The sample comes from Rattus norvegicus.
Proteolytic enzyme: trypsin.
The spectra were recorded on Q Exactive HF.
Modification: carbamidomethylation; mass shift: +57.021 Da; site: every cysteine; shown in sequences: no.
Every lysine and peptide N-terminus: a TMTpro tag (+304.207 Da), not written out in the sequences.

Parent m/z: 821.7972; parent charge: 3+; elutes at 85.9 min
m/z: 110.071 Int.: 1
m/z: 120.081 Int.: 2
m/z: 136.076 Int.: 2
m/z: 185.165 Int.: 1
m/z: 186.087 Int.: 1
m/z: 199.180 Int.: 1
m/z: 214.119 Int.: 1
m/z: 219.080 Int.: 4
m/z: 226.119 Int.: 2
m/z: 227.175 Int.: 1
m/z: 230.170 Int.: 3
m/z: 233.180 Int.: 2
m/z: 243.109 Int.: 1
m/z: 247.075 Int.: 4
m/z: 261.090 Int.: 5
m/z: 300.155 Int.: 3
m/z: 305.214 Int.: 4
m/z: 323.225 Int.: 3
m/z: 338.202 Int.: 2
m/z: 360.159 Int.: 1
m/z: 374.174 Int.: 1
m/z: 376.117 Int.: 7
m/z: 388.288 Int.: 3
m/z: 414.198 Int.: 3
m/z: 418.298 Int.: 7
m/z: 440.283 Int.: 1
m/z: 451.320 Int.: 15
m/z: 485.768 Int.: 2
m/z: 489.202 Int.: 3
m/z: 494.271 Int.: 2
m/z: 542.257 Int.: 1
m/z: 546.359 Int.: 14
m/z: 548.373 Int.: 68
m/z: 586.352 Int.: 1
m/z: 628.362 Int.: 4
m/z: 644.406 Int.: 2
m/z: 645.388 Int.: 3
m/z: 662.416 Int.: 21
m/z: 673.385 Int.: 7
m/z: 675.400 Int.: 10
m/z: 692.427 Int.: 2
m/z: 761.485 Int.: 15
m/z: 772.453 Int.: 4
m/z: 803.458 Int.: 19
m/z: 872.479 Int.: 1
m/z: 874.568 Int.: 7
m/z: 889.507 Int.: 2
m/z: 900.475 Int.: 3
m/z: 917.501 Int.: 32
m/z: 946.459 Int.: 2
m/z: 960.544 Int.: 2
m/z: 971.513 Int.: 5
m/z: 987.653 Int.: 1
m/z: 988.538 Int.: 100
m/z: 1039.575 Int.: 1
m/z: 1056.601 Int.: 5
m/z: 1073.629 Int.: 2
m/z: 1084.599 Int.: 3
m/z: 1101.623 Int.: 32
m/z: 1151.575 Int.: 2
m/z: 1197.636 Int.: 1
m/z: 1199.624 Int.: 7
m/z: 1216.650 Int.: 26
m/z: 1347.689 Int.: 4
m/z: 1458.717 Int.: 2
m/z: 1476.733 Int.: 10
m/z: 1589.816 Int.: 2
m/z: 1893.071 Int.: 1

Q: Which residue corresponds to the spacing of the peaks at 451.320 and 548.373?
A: A gap of 97.053 fits proline (P), residue mass 97.053.

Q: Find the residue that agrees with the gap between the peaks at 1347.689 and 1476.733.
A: Gap: 129.044 | Match: glutamate (E) | Residue mass: 129.043

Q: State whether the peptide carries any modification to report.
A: Nope.

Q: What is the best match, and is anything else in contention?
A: LQEQNAIDMEIIVNPK
Confidence in the match: 99%

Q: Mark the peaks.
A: internal NA (186.087), internal II-CO (199.180), internal VN (214.119), internal DM-CO (219.080), internal II (227.175), internal QN (243.109), internal DM (247.075), internal ME (261.090), internal AID (300.155), whole tag (305.214), internal IDM (360.159), internal MEI (374.174), internal DME (376.117), internal NAID (414.198), b1 (418.298), y1 (451.320), internal IDME (489.202), b2 (546.359), y2 (548.373), y3-H2O (644.406), y3-NH3 (645.388), y3 (662.416), b3 (675.400), y4 (761.485), b4 (803.458), y5 (874.568), a5 (889.507), b5-NH3 (900.475), b5 (917.501), a6 (960.544), b6-NH3 (971.513), y6 (987.653), b6 (988.538), a7 (1073.629), b7-NH3 (1084.599), b7 (1101.623), b8-NH3 (1199.624), b8 (1216.650), b9 (1347.689), b10-H2O (1458.717), b10 (1476.733), b11 (1589.816)

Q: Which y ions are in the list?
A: y1, y2, y3, y4, y5 and y6.

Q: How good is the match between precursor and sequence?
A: The calculated m/z is 821.7973, so the error is -0.1 ppm.